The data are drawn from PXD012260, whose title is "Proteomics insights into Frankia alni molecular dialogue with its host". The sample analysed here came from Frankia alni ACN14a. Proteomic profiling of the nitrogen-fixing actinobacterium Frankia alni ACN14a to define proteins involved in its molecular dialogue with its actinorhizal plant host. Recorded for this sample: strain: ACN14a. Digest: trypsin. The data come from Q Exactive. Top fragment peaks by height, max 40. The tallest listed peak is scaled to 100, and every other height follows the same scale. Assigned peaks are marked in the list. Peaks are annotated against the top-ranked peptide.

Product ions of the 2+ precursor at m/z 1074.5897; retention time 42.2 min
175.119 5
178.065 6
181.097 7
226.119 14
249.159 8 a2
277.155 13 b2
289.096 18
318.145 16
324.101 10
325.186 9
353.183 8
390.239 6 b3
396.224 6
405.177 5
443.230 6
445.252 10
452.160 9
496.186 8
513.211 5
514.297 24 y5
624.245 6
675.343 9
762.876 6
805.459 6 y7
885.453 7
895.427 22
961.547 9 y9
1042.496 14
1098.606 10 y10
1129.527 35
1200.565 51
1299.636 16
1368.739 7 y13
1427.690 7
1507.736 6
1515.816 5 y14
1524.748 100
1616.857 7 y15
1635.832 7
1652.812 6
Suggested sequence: YLLAATFGNVHGVYKPGNVK (0.90)
Mods: none | Elemental formula: C101H154N26O26 | Precursor error: +5.6 ppm | Intensity explained: 18% | Bond coverage: 9 of 19 | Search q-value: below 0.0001 | Protein: Fructose-bisphosphate aldolase (fbaA, Q0RBA8) | Protein's organism: Frankia alni | Residues the ladder does not order: Y1-L2, G8-V10, G12-V13, Y14-K15, P16-K20
Likely interfering peptide: ATYC(+57.02)QPQVASFGYTEAQAR, 2+, precursor 1074.49. Ions: 175.119 is y1, 445.252 is y4, 496.186 is b4, 624.245 is b5, 675.343 is y6, 895.427 is y8, 1042.496 is y9, 1129.527 is y10, 1200.565 is y11, 1299.636 is y12, 1427.690 is y13, 1524.748 is y14, 1652.812 is y15